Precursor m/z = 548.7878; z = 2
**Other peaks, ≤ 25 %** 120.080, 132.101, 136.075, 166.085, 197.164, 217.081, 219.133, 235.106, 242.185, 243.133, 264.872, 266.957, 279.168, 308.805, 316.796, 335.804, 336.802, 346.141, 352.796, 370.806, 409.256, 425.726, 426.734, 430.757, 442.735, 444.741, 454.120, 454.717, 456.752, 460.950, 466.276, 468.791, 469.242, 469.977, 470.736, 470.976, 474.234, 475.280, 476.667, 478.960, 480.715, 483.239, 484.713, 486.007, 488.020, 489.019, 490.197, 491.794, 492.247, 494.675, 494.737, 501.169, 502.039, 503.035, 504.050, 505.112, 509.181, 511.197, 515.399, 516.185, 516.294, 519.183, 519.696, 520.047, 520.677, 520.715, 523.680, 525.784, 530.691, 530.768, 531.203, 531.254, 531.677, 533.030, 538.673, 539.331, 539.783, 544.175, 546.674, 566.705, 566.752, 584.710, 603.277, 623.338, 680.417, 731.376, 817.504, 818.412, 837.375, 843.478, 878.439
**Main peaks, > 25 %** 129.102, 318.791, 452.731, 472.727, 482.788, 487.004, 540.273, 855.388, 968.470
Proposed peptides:
1. KLCEKEFSL, probability 99%
Modifications: none | Formula: C49H81N11O15S | Monoisotopic mass: 1095.5634 Da | Matched intensity: 16% | Bond coverage: 6 of 8 | Protein: RUN and FYVE domain-containing protein 2 (RUFY2, Q8WXA3) | Residues: 547-555 | Protein's organism: Homo sapiens | Precursor neutral mass: 1095.561 Da | Order taken from the database: C3-E4, K5-E6
Identified fragments:
- 132.101: y1 +L
- 219.133: y2 +S
- 623.338: y5 +KEF
- 855.388: y7 +CE
- 968.470: y8 +L
- 242.185: b2 +KL
- 474.234: b4 +CE
- 731.376: b6 +KE
- 878.439: b7 +F
- 483.239: b8++ +S
- 837.375: y7-H2O
- 539.783: prec-H2O++
- 540.273: prec-NH3++
- 120.080: imm. F

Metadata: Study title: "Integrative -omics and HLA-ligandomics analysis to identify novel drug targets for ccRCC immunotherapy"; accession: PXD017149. Sample source (organism): Homo sapiens. The sample: material: tumor tissue; clinical group: clear cell renal cell carcinoma; extract: HLA class I peptides (W6/32 immunoprecipitation). These peptides were analyzed without prior protease digestion. The fragmentation method was HCD, and the measurements were made on LTQ Orbitrap.